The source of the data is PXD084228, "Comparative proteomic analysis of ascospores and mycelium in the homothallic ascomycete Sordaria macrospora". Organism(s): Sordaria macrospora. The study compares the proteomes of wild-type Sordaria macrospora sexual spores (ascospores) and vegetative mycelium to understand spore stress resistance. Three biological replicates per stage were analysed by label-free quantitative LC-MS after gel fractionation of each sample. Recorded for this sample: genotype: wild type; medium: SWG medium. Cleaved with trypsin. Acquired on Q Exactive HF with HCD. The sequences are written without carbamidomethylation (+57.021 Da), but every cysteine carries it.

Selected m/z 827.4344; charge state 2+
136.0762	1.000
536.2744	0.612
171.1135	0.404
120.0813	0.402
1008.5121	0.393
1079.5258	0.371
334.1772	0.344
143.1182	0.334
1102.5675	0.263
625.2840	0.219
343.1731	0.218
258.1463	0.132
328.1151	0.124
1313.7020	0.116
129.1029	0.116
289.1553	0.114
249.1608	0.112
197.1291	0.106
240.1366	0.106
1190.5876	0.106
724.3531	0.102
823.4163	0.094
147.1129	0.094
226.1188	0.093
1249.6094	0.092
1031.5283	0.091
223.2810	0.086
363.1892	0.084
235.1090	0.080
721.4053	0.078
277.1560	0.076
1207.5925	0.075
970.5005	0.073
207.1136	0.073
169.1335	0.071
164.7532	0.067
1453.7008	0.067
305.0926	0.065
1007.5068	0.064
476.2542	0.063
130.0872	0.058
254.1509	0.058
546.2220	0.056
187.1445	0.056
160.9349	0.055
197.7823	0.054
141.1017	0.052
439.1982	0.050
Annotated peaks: 120.0813 imm(F); 129.1029 y1-H2O; 130.0872 y1-NH3; 136.0762 imm(Y); 143.1182 a2; 147.1129 y1; 171.1135 b2; 207.1136 int AY-CO; 235.1090 int AY; 249.1608 int YL-CO; 258.1463 y2-H2O; 277.1560 int YL; 334.1772 b3; 363.1892 y3; 476.2542 int AYLQ; 625.2840 y5; 724.3531 y6; 1008.5121 y10; 1207.5925 y12
Proposed peptides:
  VAYLQAGGGIVFDSEK: 99%
Modified residues: none
Precursor error: +8.0 ppm
Bonds covered: 8 of 15
Source protein: Anthranilate synthase (SMACR_08688, A0A8S8ZG58)
Order not fixed by the main ion series: V1-A2, Q5-A6, G7-I10, F12-D13, S14-E15